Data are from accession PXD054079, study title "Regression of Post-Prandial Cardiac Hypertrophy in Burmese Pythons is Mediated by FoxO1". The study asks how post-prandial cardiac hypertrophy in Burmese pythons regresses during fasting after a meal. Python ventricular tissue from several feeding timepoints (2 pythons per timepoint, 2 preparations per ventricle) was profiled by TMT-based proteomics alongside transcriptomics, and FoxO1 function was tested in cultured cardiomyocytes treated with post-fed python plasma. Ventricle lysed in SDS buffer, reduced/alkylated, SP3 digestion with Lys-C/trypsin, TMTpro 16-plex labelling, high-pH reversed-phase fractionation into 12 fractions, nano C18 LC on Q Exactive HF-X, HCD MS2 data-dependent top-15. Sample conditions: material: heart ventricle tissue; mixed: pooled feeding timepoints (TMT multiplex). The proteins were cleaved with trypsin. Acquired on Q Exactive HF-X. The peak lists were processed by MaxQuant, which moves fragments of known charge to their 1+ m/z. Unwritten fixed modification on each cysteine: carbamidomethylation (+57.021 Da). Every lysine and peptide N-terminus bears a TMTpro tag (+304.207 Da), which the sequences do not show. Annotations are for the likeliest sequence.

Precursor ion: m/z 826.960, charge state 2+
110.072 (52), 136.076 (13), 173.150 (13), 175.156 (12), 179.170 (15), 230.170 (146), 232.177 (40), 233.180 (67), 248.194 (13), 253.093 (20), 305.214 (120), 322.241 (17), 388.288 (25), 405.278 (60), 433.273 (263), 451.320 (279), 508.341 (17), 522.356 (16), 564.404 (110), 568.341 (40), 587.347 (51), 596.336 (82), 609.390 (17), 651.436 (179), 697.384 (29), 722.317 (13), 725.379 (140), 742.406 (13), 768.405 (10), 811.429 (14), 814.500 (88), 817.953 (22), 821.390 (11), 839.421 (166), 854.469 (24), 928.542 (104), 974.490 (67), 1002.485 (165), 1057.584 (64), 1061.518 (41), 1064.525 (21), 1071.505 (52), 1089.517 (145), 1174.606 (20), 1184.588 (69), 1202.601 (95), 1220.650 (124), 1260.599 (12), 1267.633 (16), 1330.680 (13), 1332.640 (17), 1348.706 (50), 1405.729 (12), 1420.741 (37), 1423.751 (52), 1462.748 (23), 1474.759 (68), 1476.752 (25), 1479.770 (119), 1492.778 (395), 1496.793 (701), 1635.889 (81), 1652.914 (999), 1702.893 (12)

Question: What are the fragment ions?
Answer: {"1652.91": "p", "451.32": "y1", "433.27": "b1", "651.44": "y3", "839.42": "b4", "1002.49": "b5", "1089.52": "b6", "725.38": "b3", "1220.65": "y7", "305.21": "whole tag", "564.40": "y2", "928.54": "y5", "1202.60": "b7", "814.50": "y4", "596.34": "b2", "1184.59": "b7-H2O", "974.49": "a5", "1057.58": "y6", "405.28": "a1", "1071.51": "b6-H2O", "1061.52": "a6", "568.34": "a2", "697.38": "a3", "817.95": "p-H2O 2+", "1174.61": "a7", "811.43": "a4", "136.08": "immonium Y"}

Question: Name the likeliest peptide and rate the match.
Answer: QYENYSLK (high)

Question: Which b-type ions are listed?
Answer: b1, b2, b3, b4, b5, b6 and b7.